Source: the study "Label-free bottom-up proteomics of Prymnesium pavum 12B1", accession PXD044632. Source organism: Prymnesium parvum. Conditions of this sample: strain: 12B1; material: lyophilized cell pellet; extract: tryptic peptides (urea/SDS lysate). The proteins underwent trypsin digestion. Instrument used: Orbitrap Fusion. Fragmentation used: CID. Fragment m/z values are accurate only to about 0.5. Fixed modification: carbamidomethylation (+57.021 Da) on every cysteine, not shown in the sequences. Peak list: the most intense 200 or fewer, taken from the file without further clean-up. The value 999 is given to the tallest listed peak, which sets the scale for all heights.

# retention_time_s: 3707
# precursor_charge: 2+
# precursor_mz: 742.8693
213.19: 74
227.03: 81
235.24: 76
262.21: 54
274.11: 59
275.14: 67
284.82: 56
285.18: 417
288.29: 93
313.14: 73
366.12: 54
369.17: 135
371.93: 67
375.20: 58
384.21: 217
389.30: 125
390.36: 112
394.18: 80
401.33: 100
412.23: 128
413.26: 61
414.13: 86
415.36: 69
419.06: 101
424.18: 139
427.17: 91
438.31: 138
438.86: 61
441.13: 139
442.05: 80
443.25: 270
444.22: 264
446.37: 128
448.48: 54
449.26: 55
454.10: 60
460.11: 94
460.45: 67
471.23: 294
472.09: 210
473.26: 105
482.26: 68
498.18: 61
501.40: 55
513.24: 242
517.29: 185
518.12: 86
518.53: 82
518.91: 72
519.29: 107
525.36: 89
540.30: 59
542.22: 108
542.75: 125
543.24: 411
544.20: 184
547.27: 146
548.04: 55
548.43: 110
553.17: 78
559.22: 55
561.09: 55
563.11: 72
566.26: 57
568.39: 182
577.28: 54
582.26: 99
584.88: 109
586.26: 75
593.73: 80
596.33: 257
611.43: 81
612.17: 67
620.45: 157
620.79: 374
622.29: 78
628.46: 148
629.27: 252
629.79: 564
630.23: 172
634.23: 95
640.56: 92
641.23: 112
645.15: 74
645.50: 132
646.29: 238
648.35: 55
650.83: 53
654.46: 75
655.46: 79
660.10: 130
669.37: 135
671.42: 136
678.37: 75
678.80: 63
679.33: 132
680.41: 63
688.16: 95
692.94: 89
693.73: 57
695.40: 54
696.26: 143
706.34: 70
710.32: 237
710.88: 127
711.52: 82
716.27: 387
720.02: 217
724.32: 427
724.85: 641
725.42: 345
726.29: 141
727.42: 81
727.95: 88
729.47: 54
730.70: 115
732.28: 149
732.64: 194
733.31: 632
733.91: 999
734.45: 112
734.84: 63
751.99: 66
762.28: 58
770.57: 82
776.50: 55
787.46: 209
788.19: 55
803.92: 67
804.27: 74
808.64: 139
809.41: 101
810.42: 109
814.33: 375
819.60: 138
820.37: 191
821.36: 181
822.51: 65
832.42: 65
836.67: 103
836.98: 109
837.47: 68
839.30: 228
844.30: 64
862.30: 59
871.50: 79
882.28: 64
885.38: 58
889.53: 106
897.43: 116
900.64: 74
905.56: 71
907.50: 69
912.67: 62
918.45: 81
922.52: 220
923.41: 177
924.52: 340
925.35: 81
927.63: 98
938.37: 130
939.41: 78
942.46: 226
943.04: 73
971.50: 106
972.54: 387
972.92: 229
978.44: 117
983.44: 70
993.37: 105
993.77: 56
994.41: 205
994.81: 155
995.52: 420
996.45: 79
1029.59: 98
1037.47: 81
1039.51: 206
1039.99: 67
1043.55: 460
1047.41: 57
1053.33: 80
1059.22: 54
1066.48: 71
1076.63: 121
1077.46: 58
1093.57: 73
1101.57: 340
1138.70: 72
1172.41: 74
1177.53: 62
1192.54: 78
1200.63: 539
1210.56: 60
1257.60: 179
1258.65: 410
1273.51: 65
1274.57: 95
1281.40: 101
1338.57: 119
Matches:
1. ILSQTQAM[Oxidation]ASYAGK [almost certain]
Calculated monoisotopic mass: 1483.7341 Da | Precursor mass error: -6.8 ppm | Intensity explained: 20% | Backbone bonds with an ion: 8 of 13 | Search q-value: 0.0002 | Observed mass: 1483.724 Da | Order not shown by the fragments: S3-Q4, A7-M8, A9-S10, A12-G13
Peak annotations: 227.03 [b2] | 275.14 [y3] | 424.18 [b4-H2O] | 438.31 [y4] | 525.36 [y5 or b5-H2O] | 543.24 [b5] | 544.20 [b5 isotope] | 596.33 [y6] | 629.79 [y12 2+] | 654.46 [b6-NH3] | 671.42 [b6] | 724.32 [b7-H2O] | 733.91 [p-H2O 2+] | 814.33 [y8] | 871.50 [b8-H2O] | 889.53 [b8] | 942.46 [y9] | 1029.59 [b10-H2O] | 1043.55 [y10] | 1047.41 [b10] | 1192.54 [b11-H2O] | 1210.56 [b11] | 1258.65 [y12] | 1338.57 [b13]